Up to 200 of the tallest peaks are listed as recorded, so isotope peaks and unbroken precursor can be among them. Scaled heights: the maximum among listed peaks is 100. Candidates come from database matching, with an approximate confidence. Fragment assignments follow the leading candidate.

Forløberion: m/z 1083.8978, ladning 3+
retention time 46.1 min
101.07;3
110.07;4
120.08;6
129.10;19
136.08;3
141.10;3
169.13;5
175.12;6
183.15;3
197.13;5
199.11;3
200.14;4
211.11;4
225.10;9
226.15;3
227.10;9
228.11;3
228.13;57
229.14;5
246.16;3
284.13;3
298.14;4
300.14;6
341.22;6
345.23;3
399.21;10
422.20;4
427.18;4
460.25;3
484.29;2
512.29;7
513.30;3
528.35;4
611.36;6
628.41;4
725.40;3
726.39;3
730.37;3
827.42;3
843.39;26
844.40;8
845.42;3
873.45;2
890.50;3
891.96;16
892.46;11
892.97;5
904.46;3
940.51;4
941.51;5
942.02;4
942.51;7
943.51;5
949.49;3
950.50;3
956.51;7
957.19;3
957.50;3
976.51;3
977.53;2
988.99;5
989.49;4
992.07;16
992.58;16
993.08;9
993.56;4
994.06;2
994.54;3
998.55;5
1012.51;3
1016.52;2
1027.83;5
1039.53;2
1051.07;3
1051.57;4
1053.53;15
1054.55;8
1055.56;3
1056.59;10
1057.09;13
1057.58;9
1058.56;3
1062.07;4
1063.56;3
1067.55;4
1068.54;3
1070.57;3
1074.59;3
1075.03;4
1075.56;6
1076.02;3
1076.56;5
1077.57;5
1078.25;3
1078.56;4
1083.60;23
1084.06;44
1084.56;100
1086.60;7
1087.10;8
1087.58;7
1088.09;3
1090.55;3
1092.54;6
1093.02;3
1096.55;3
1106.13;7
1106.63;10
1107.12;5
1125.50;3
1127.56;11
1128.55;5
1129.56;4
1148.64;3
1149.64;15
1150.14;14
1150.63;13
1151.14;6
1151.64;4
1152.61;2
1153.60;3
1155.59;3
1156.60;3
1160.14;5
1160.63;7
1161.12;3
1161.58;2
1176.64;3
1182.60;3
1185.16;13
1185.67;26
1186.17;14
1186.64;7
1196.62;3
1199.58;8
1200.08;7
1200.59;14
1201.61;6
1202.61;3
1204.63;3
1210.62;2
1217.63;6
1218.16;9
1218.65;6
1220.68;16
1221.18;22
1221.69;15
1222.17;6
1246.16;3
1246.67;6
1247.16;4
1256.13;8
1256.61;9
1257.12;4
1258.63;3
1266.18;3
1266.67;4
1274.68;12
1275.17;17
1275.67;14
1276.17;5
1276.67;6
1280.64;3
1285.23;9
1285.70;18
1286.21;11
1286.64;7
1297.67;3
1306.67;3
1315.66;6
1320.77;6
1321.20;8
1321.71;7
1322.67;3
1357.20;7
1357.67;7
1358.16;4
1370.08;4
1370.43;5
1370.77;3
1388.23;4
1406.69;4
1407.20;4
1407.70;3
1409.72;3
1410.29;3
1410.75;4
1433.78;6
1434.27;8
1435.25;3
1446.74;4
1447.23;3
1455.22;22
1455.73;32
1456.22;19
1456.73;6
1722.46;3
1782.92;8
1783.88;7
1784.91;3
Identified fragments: 120.08 F immonium | 175.12 y1 | 200.14 a2 | 211.11 b2-17 | 228.13 b2 | 229.14 b2 13C | 284.13 int(ADP) | 300.14 int(PVC) | 341.22 b3 | 345.23 y3 | 399.21 int(PVCV) | 422.20 y8^2 | 460.25 y4 | 512.29 int(PVCVL) | 513.30 int(PVCVL) 13C | 611.36 int(PVCVLV) | 730.37 int(PKEIDF) | 843.39 y8 | 844.40 y8 13C | 891.96 y16^2 | 892.46 y16^2 13C | 1016.52 b19-18^2 | 1053.53 y10 | 1054.55 y10 13C | 1055.56 y10 13C2 | 1090.55 b20-17^2 | 1092.54 y20^2 | 1149.64 b11-18 | 1182.60 y11-18 | 1199.58 y22^2 | 1200.08 y22^2 13C | 1200.59 y11 | 1256.13 y23^2 | 1406.69 y26^2 | 1407.20 y26^2 13C | 1407.70 y26^2 13C2 | 1455.22 y27^2 | 1455.73 y27^2 13C | 1456.22 y27^2 13C2 | 1456.73 y27^2 13C3 | 1782.92 y16
Sequences that fit:
* LNIPVCVLVDTNADPKEIDFPIPGNDDAVR (very likely, 90%)
Modified residues: none
Formula: C143H229N37O47S
Calculated monoisotopic mass: 3248.6387 Da
Precursor error: +10.1 ppm
Intensity explained: 27%
Bond coverage: 13 of 29
From protein: Small ribosomal subunit protein uS2 (rpsB, B2UPX6)
Residues: 179-208
Organism: Akkermansia muciniphila

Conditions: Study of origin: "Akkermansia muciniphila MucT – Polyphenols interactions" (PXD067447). Material from Akkermansia muciniphila ATCC BAA-835 was analysed. Recorded for this sample: strain: MucT (ATCC BAA-835); material: cells; medium: basal medium; treatment: vehicle control; time: 21 h. Proteins were subjected to digestion with trypsin. Measured on Orbitrap Exploris 480 (HCD).